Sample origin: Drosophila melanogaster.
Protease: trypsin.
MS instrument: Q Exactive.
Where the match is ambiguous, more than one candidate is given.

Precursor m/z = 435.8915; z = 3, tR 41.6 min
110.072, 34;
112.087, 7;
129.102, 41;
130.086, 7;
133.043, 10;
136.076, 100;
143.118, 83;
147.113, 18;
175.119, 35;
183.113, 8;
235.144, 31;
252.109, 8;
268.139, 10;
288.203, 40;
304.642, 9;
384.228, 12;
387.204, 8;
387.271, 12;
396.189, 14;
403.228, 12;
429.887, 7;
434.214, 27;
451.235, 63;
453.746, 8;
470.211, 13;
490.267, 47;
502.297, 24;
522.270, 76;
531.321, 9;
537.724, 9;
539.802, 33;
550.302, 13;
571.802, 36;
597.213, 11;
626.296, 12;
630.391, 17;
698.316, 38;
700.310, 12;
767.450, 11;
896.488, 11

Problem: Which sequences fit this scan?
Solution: YVM[Oxidation]EHKDVIR 99%

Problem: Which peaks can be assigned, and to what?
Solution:
110.07 → imm. H
112.09 → imm. R-NH3
136.08 → imm. Y
175.12 → y1
235.14 → a2
288.20 → y2
384.23 → y6++
387.27 → y3
429.89 → precursor-H2O+++
490.27 → y8-CH4SO++
502.30 → y4
522.27 → y8++
539.80 → y9-CH4SO++
571.80 → y9++
630.39 → y5
767.45 → y6
896.49 → y7

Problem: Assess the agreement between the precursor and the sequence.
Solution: Against the calculated m/z of 435.8922, the error is -1.6 ppm.

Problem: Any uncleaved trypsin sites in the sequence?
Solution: After K6; 1 in total.

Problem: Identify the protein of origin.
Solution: Male fertility factor kl3 (kl-3, A8Y5B7), residues 1080 to 1089.